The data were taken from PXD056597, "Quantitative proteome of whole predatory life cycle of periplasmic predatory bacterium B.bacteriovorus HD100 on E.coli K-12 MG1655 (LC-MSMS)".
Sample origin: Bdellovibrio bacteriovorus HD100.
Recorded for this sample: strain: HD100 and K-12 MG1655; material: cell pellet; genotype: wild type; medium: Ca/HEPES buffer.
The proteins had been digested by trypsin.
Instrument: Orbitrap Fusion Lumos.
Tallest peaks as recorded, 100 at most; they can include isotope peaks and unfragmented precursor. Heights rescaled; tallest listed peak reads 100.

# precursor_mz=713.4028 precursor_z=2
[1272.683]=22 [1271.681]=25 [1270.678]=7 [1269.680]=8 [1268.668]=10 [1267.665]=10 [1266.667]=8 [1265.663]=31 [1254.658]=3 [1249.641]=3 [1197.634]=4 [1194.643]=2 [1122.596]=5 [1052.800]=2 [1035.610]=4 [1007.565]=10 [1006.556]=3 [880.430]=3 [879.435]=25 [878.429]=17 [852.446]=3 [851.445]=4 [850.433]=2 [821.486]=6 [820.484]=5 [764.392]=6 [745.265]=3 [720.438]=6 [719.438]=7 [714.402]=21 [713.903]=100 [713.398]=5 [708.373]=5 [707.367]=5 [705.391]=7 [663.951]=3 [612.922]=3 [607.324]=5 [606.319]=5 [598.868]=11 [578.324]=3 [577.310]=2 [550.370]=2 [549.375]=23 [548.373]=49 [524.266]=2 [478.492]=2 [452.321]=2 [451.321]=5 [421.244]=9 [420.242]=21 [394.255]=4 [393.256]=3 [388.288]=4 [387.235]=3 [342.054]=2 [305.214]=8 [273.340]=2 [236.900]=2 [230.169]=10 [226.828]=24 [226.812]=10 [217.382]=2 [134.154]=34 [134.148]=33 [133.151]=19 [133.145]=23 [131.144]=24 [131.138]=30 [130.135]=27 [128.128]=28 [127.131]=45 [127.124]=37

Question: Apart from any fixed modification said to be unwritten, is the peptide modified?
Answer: Yes, modified as follows: a TMTpro tag on the N-terminus and a TMTpro tag on K7.

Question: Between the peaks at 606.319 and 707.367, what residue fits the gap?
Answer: The residue matching the gap of 101.048 is threonine (T), residue mass 101.048.

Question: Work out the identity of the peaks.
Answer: 451.321 (y(1) +K[TMTpro]) | 548.373 (y(2) +P) | 719.438 (y(4) +GN) | 820.484 (y(5) +T) | 1006.556 (y(6) +W) | 420.242 (b(1) +[TMTpro]-D) | 606.319 (b(2) +W) | 707.367 (b(3) +T) | 764.392 (b(4) +G) | 878.429 (b(5) +N) | 578.324 (a(2)) | 850.433 (a(5)) | 713.398 (precursor 2+) | 305.214 (cleaved tag) | 127.124 (reporter ion) | 127.131 (reporter ion) | 128.128 (reporter ion) | 130.135 (reporter ion) | 131.138 (reporter ion) | 131.144 (reporter ion) | 133.145 (reporter ion) | 133.151 (reporter ion) | 134.148 (reporter ion) | 134.154 (reporter ion) | 421.244 (b(1) isotope) | 452.321 (y(1) isotope) | 549.375 (y(2) isotope) | 708.373 (b(3) isotope) | 720.438 (y(4) isotope)

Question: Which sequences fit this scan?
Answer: [TMTpro]-DWTGNPK[TMTpro], probability 99%

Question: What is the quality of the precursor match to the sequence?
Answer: The computed m/z is 713.4027; the error is therefore +0.1 ppm.

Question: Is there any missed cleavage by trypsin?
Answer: No.